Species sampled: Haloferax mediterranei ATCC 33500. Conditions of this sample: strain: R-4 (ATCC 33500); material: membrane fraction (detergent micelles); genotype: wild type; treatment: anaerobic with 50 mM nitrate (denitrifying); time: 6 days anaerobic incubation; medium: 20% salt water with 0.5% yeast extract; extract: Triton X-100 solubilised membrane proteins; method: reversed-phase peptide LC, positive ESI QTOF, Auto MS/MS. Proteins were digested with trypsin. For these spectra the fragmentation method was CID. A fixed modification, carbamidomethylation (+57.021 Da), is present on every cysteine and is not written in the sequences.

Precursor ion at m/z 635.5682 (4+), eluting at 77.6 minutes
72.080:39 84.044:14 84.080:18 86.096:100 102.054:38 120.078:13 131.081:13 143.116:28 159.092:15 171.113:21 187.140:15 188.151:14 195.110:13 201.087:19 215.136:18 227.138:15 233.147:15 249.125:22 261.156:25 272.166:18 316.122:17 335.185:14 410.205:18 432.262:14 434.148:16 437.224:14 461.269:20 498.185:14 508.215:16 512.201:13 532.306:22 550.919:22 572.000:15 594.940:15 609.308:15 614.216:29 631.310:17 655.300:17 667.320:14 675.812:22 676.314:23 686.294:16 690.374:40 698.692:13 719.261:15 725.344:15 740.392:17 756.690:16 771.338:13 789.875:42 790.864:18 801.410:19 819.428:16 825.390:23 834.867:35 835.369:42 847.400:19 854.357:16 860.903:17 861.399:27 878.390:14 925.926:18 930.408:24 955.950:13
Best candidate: GLTLSGSAALPSDAAVEAAEGTATVNK and a potassium ion in place of a proton (+37.956 Da), position not fixed by the fragments
Estimated confidence: 40%
Other possibilities: anything else [60%]
Neutral mass: 2538.244 Da
Peak assignments: imm. V (72.08) | imm. E-H2O (84.04) | imm. K-NH3 (84.08) | imm. L/I (86.10) | imm. E (102.05) | y2++ (131.08) | a2 (143.12) | b2 (171.11) | y2 (261.16) | b3 (272.17) | y8++ (410.21) | y9-NH3++ (437.22) | y4 (461.27) | y5 (532.31) | prec-NH3++++ (631.31) | y7 (690.37) | b9-H2O (740.39) | y8-H2O (801.41) | y8 (819.43) | y17++ (834.87) | y17++ isotope (835.37)